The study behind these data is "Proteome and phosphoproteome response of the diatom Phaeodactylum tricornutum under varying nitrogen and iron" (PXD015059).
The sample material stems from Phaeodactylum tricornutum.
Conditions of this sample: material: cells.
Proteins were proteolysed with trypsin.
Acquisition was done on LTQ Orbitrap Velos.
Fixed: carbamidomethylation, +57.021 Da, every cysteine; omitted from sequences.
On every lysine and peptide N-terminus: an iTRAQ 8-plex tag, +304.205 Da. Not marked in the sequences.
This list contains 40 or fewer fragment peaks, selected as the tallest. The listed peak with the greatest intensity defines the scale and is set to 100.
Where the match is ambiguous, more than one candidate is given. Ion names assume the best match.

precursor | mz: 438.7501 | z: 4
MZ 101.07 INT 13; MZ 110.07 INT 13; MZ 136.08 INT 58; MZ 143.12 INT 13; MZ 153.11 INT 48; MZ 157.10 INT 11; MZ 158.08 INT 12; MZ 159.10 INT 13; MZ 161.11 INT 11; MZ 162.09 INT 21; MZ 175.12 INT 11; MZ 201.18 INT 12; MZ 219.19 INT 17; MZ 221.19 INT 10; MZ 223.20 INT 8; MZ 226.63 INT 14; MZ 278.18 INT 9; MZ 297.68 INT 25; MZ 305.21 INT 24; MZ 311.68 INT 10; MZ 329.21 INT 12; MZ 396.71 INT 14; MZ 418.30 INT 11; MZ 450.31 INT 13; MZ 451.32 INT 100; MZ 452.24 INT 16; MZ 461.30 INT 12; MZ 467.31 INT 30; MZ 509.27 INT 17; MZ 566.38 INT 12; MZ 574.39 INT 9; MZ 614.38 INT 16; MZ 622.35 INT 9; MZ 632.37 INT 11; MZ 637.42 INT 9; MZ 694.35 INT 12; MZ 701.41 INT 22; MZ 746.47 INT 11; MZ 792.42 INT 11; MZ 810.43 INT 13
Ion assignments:
* 101.07 = imm. Q
* 136.08 = imm. Y
* 305.21 = cleaved tag
* 451.32 = y1
* 452.24 = b1
* 509.27 = b2
* 614.38 = y2
* 622.35 = b3
* 701.41 = y3
* 792.42 = b5-H2O
* 810.43 = b5
Best hit: M[+15.9949]GISTLQSYK, probability 0.99
PTMs: oxidation on M1; Elemental formula: C63[13C]14H130N18[15N]2O23S; Calculated mass: 1750.9749 Da; Error: -2.0 ppm; Matched intensity: 42%; Bond coverage: 7 of 9; Protein match: glutamate synthase (ferredoxin) (GltX, B7GAZ5); Location: 818-827; Protein's organism: Phaeodactylum tricornutum; Neutral mass: 1750.971 Da